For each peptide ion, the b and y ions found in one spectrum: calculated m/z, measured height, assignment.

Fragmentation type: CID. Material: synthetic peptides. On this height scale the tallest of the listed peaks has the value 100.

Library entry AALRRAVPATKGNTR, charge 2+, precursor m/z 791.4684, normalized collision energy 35
412.267 36 b4
447.231 7 y4
568.368 29 b5
575.326 14 y5
585.839 36 y11 2+
653.889 21 b13 2+
663.889 21 y12 2+
704.413 100 b14 2+
738.473 21 b7
747.411 21 y7
844.464 36 y8
943.532 14 y9
1014.569 50 y10
1135.706 7 b11
1170.670 21 y11
1306.770 7 b13

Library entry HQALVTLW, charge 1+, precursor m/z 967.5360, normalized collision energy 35
337.162 4 b3
450.246 11 b4
518.297 2 y4
549.314 32 b5
650.362 18 b6
702.419 2 y6
763.446 100 b7
830.477 2 y7

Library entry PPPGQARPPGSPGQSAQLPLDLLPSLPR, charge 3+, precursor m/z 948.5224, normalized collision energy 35
477.246 3 b5
548.283 1 b6
560.840 4 y10 2+
569.341 39 y5
570.301 15 b12 2+
617.382 3 y11 2+
662.841 4 b14 2+
681.411 3 y12 2+
682.425 13 y6
704.384 10 b7
706.357 3 b15 2+
741.876 8 b16 2+
795.509 31 y7
801.437 4 b8
805.905 32 b17 2+
852.986 3 y16 2+
862.447 75 b18 2+
898.489 7 b9
901.512 4 y17 2+
910.536 23 y8
967.516 3 b20 2+
1022.065 4 y20 2+
1023.620 8 y9
1025.029 21 b21 2+
1042.543 10 b11
1070.592 24 y21 2+
1081.571 11 b22 2+
1120.672 100 y10
1138.113 21 b23 2+
1139.596 15 b12
1148.642 6 y22 2+
1184.161 8 y23 2+
1186.640 3 b24 2+
1196.617 3 b13
1233.757 17 y11
1248.190 4 y24 2+
1276.701 6 y25 2+
1286.698 1 b26 2+
1324.676 3 b14
1361.815 6 y12
1432.852 1 y13
1482.745 1 b16
1519.884 3 y14
1723.887 3 b18

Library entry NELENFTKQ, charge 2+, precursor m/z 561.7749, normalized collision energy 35
244.093 43 b2
275.171 20 y2
357.177 37 b3
376.219 20 y3
440.232 2 y7 2+
486.219 25 b4
488.740 19 b8 2+
504.753 9 y8 2+
523.287 15 y4
600.262 9 b5
637.330 32 y5
747.331 17 b6
766.373 47 y6
848.378 31 b7
879.457 76 y7
976.473 100 b8

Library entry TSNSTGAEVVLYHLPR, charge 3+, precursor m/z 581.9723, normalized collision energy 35
189.087 6 b2
272.172 2 y2
385.256 2 y3
390.162 3 b4
399.735 2 y6 2+
449.269 1 y7 2+
491.210 2 b5
498.803 2 y8 2+
522.315 3 y4
548.231 1 b6
563.324 4 y9 2+
598.843 3 y10 2+
627.354 27 y11 2+
677.878 24 y12 2+
685.378 3 y5
721.394 30 y13 2+
778.415 100 y14 2+
798.462 2 y6
821.931 8 y15 2+

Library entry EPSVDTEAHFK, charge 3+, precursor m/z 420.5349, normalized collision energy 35
251.642 1 y4 2+
294.181 2 y2
316.164 2 y5 2+
366.687 27 y6 2+
424.201 100 y7 2+
473.735 14 y8 2+
502.277 3 y4
517.251 77 y9 2+
631.320 3 y5

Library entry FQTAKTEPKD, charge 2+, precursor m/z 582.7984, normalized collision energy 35
262.140 5 y2
276.134 33 b2
359.193 61 y3
377.182 7 b3
403.706 3 b7 2+
445.235 9 y8 2+
448.219 5 b4
509.264 6 y9 2+
516.280 19 b9 2+
576.314 14 b5
589.283 3 y5
677.362 4 b6
717.378 13 y6
788.415 32 y7
806.404 71 b7
889.463 100 y8
903.457 4 b8
1017.521 1 y9

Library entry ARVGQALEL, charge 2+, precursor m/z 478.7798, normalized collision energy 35
228.146 7 b2
261.145 18 y2
327.214 1 b3
348.711 12 b7 2+
374.229 6 y3
384.235 2 b4
413.233 100 b8 2+
445.266 6 y4
512.294 11 b5
583.331 13 b6
696.415 66 b7
729.414 10 y7
825.458 39 b8